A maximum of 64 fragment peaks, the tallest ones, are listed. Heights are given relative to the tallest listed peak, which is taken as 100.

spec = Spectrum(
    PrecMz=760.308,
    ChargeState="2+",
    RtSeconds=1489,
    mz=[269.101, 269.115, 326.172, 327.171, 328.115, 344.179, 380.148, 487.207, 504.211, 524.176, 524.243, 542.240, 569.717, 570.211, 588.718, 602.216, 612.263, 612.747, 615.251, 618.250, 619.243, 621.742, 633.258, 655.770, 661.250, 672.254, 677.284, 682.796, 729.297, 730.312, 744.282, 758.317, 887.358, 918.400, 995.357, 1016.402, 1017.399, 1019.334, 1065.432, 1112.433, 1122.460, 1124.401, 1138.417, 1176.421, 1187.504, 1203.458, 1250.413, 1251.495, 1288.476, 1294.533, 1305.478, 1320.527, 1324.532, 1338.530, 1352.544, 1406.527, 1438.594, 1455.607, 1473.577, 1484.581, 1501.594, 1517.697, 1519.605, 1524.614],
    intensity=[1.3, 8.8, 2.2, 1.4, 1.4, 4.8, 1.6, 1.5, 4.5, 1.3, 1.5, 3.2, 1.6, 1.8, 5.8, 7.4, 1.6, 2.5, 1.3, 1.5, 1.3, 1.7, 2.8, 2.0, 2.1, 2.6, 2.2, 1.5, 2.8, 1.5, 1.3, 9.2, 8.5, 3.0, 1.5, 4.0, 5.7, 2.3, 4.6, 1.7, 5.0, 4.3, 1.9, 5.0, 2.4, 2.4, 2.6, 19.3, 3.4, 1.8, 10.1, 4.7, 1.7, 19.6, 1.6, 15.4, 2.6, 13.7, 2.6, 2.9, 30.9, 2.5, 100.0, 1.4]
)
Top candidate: LTEC(cam)EERM(ox)GESY
Estimated confidence: 99%
Mods: carbamidomethylation on C4 and oxidation on M8
Chemical formula: C60H94N16O26S2
Calculated mass: 1518.5967 Da
Intensity explained: 68%
Order not fixed by the main ion series: none
Ions assigned: y2 = 269.12, y5 = 602.22, y6 = 758.32, y7 = 887.36, y8 = 1016.40, y9 = 1176.42, y9(2+) = 588.72, y10 = 1305.48, y11 = 1406.53, b3 = 344.18, b4 = 504.21, b5 = 633.26, b7 = 918.40, b8 = 1065.43, b9 = 1122.46, b10 = 1251.50, b11 = 1338.53, y3-H2O = 380.15, y9-CH4SO = 1112.43, b3-H2O = 326.17, b5-H2O = 615.25, b6-H2O = 744.28, b10-CH4SO = 1187.50, b11-H2O = 1320.53, b11-NH3(2+) = 661.25, p = 1519.61

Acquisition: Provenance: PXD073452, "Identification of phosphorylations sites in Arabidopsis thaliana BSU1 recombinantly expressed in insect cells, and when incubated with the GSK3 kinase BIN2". Source species: Arabidopsis thaliana. The study maps in vitro phosphorylation sites of the Arabidopsis phosphatase BSU1 (Kelch domain, phosphatase domain and full-length protein) expressed in baculovirus-infected insect cells. The proteins were analysed alone (control) or after incubation with the GSK3 kinase BIN2 expressed in E. coli, with ATP and MgCl2. Protease: chymotrypsin.